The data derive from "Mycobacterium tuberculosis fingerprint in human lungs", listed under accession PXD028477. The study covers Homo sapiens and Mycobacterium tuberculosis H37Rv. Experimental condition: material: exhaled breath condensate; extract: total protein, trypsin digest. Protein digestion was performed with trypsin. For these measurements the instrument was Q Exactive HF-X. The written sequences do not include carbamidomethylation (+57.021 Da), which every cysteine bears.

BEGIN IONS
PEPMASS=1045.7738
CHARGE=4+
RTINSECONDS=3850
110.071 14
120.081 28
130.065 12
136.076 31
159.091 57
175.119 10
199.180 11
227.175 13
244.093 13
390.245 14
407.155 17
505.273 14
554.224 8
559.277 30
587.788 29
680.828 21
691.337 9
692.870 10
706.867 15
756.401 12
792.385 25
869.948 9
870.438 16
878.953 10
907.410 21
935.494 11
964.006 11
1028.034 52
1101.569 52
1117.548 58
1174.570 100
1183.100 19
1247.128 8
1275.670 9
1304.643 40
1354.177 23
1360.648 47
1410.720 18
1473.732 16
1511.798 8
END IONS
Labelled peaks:
ion	m/z
y1 +R	175.119
y3 +SK	390.245
y4 +D	505.273
y6 +AD	691.337
y7 +T	792.385
y8 +D	907.410
y10 +PL	1117.548
y10 2+	559.277
y11 +G	1174.570
y11 2+	587.788
y12 +W	1360.648
y12 2+	680.828
y13 +L	1473.732
b2 +LL	227.175
b11	1275.670
b12 2+ +H	706.867
b13 +V	1511.798
b13 2+	756.401
b16 2+ +SGT	878.953
b17 2+ +L	935.494
b18 2+ +G	964.006
b19 2+ +Q	1028.034
b20 2+ +F	1101.569
b21 2+ +Y	1183.100
b22 2+ +Q	1247.128
b23 2+ +D	1304.643
b24 2+ +V	1354.177
b25 2+ +L	1410.720
b16-H2O 2+	869.948
b16-NH3 2+	870.438
a2	199.180
internal-QD	244.093
internal-YQD	407.155
internal-FYQD	554.224
Imm-H	110.071
Imm-F	120.081
Imm-Y	136.076
Imm-W	159.091
First choice: LLLQNTDRFSSHVSGTLGQFYQDVLWGPLDTADDSKR (prob. 0.99)
Mods: none
Formula: C185H283N51O60
Calculated mass: 4179.0661 Da
Error: -0.0 ppm
Share of listed intensity explained: 98%
Backbone bonds with an ion: 22 of 36
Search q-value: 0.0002
Source protein: Inter-alpha-trypsin inhibitor heavy chain H4 (ITIH4, Q3T052)
Protein positions: 845-881
Organism: Bos taurus
Measured neutral mass: 4179.066 Da
Residues the ladder does not order: L3-S11, S14-T16, P28-L29, A32-D33, S35-K36